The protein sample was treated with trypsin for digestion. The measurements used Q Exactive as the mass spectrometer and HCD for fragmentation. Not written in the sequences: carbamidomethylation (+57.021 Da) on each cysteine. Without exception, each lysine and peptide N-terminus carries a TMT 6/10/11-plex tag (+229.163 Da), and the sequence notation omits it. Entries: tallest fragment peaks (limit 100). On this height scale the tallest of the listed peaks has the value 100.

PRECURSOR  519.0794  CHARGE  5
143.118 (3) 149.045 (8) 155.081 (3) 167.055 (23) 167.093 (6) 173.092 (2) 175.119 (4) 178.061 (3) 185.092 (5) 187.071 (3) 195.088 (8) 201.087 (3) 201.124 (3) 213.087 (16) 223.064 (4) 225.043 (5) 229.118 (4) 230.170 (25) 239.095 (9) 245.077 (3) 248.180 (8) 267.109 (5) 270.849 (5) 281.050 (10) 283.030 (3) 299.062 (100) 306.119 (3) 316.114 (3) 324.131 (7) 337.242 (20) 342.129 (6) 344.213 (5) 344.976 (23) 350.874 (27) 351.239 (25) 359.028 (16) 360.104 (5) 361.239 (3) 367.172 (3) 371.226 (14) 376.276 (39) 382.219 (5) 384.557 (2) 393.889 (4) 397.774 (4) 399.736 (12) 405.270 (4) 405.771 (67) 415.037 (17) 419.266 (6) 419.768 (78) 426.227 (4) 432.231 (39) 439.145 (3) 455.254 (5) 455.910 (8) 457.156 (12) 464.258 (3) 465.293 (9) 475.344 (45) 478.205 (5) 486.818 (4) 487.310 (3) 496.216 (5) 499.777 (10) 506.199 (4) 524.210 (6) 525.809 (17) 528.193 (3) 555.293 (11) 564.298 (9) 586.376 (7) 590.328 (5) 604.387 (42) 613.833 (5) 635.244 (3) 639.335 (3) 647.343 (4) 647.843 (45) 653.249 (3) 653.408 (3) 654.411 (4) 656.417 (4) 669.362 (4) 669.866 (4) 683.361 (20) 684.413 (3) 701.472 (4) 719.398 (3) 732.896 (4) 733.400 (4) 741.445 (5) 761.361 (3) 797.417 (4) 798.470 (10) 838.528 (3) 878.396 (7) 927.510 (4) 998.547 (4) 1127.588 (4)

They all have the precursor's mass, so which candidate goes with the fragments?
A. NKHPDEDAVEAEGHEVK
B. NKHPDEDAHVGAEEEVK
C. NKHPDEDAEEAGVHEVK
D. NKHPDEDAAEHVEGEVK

Choice A (NKHPDEDAVEAEGHEVK). Number of matched b and y ions: 29 for A, 17 for B, 19 for C and 17 for D.

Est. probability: 99%
Annotation:
167.093 → int. GH-CO
173.092 → int. EA-CO
185.092 → int. PD-CO
187.071 → int. DA
195.088 → int. GH
201.087 → int. EA
201.124 → int. VE-CO
213.087 → int. PD
229.118 → int. VE
230.170 → intact tag
245.077 → int. DE
267.109 → int. HE
306.119 → int. EGH-H2O
316.114 → int. EDA
324.131 → int. EGH
342.129 → int. PDE
344.213 → b1
350.874 → b5^3+
351.239 → b2^2+
360.104 → int. DED
371.226 → y4^2+
376.276 → y1
393.889 → b6^3+
399.736 → y5^2+
419.768 → b3^2+
432.231 → b7^3+
455.254 → y6-H2O^2+
455.910 → b8^3+
457.156 → int. PDED
464.258 → y6^2+
475.344 → y2
499.777 → y7^2+
525.809 → b5^2+
528.193 → int. PDEDA
555.293 → y8-H2O^2+
564.298 → y8^2+
586.376 → y3-H2O
590.328 → b6^2+
604.387 → y3
613.833 → y9^2+
639.335 → b7-NH3^2+
647.843 → b7^2+
683.361 → b8^2+
701.472 → b2
732.896 → b9^2+
733.400 → b9^2+ isotope
741.445 → y4
797.417 → b10^2+
798.470 → y5
838.528 → b3
927.510 → y6
998.547 → y7
1127.588 → y8